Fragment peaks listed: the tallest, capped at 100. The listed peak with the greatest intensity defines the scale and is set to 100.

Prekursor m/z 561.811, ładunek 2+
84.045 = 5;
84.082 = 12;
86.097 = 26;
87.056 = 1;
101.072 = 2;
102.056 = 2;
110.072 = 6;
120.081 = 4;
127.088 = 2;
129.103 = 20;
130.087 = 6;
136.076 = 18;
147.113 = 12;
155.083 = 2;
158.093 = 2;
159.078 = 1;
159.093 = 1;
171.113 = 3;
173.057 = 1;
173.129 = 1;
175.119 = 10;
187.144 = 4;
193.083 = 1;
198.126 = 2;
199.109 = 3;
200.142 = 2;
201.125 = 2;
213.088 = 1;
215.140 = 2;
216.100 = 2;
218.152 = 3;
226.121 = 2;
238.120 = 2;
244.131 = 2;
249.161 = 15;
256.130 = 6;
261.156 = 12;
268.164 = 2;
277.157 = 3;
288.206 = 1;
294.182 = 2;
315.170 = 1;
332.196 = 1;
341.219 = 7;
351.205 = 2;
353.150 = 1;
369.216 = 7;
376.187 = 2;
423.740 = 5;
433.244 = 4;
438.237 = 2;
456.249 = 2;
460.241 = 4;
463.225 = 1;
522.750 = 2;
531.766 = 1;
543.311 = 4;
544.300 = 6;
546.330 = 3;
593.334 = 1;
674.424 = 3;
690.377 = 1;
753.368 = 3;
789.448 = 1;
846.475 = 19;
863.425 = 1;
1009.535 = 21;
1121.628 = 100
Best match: LYGDKLTNAK
Confidence in the match: firm, 99%
Modified residues: none; Monoisotopic mass: 1121.6081 Da; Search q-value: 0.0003
Assigned peaks:
m/z 147.113: y1
m/z 218.152: y2
m/z 332.196: y3
m/z 433.244: y4
m/z 546.330: y5
m/z 674.424: y6
m/z 789.448: y7
m/z 846.475: y8
m/z 423.740: y8 2+
m/z 1009.535: y9
m/z 277.157: b2
m/z 690.377: b6
m/z 129.103: y1-H2O
m/z 130.087: y1-NH3
m/z 200.142: y2-H2O
m/z 201.125: y2-NH3
m/z 315.170: y3-NH3
m/z 249.161: a2
m/z 84.082: imm K-NH3
m/z 86.097: imm L/I
m/z 87.056: imm N
m/z 136.076: imm Y

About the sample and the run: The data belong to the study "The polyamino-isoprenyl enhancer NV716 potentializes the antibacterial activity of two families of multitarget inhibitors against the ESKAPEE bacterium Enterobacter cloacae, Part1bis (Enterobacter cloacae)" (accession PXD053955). Biological source: Enterobacter cloacae. Sample conditions: strain: ATCC 23355; material: cell lysate; extract: streptavidin enrichment of click-labelled proteins. The peptides result from digestion with trypsin. MS/MS acquired on Q Exactive Plus. Peaks come from MaxQuant's processed lists, in which most multiply charged fragments are given as 1+.